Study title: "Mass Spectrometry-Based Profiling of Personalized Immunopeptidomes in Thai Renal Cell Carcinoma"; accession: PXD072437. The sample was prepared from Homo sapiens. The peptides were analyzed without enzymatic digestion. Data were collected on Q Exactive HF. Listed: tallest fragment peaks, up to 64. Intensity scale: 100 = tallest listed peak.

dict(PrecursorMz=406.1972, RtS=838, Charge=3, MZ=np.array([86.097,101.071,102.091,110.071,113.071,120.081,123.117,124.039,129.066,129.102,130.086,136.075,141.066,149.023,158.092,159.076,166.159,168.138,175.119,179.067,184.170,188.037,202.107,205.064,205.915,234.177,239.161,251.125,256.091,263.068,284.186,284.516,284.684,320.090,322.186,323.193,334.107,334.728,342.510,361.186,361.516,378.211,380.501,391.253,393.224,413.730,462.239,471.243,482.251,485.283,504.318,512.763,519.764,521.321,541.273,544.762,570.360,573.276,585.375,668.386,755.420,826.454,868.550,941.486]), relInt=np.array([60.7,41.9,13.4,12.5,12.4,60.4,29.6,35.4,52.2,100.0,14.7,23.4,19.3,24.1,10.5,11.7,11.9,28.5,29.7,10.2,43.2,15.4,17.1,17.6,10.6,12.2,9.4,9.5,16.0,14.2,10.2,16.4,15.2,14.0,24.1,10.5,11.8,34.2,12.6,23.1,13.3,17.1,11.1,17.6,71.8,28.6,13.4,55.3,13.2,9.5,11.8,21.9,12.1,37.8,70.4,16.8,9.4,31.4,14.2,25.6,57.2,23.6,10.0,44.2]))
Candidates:
1. AGM(ox)DASFKAFR, probability 0.99
Modifications: oxidation on M3; Chemical formula: C53H81N15O16S; Calculated monoisotopic mass: 1215.5706 Da; Precursor error: -0.7 ppm; Bonds covered: 10 of 10; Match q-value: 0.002; From protein: WD repeat-containing protein 70 (WDR70, Q9NW82); Position in protein: 212-222
What each peak is: 393.224 y3; 541.273 y10-CH4SO^2; 120.081 F immonium; 755.420 y6; 471.243 y8^2; 129.066 b2; 941.486 y8; 101.071 a2; 521.321 y4; 573.276 y10^2; 175.119 y1; 413.730 y7^2; 668.386 y5; 322.186 y2; 826.454 y7; 512.763 y9-CH4SO^2; 141.066 internal AS-H2O; 205.064 internal GM(ox); 378.211 y6^2; 544.762 y9^2; 263.068 internal M(ox)D; 320.090 internal GM(ox)D; 462.239 y8-H2O^2; 334.107 internal M(ox)DA; 159.076 internal AS; 158.092 y1-NH3